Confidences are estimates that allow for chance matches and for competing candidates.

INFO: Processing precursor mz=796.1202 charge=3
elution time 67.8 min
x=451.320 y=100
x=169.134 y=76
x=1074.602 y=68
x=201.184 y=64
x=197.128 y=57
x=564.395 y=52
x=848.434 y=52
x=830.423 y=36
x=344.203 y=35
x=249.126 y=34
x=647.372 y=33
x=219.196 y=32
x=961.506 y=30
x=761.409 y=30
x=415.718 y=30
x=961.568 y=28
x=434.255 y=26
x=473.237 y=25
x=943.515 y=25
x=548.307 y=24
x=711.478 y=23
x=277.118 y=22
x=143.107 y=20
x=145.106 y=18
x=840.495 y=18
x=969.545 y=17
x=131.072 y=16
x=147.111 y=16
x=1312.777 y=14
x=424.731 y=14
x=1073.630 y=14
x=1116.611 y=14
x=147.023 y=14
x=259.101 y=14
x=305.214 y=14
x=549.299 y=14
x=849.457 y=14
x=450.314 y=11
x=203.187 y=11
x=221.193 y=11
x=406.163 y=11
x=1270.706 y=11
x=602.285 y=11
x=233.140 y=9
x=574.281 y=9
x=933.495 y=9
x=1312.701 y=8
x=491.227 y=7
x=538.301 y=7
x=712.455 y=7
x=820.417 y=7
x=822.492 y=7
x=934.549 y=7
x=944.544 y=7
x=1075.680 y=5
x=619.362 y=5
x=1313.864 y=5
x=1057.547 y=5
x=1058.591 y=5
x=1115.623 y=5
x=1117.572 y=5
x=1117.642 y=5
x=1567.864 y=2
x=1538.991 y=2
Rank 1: [+304.2054]-ENVNSLLPVFEEFLK[+304.2054]
Reliability: 0.99
Modifications: an iTRAQ 8-plex tag on the N-terminus and an iTRAQ 8-plex tag on K15 | Monoisotopic mass: 2385.3405 Da | Precursor mass error: -0.7 ppm | Explained intensity: 57% | Bond coverage: 13 of 14 | Neutral mass: 2385.339 Da | Stretches of unproven order: P8-V9
Annotation: y1 = 451.320, y2 = 564.395, y3 = 711.478, y4 = 840.495, y5 = 969.545, y6 = 1116.611, b1 = 434.255, b2 = 548.307, b3 = 647.372, b4 = 761.409, b5 = 848.434, b6 = 961.506, b7 = 1074.602, b9 = 1270.706, y4-H2O = 822.492, b5-H2O = 830.423, b6-H2O = 943.515, a3 = 619.362, internal PV-CO = 169.134, internal PV = 197.128, internal FE = 277.118, internal PVFE = 473.237

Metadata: Material from Homo sapiens was analysed. Experimental condition: strain: Calu-3; material: cells. The peptides come from proteins digested with trypsin. Spectrometer: TripleTOF 5600.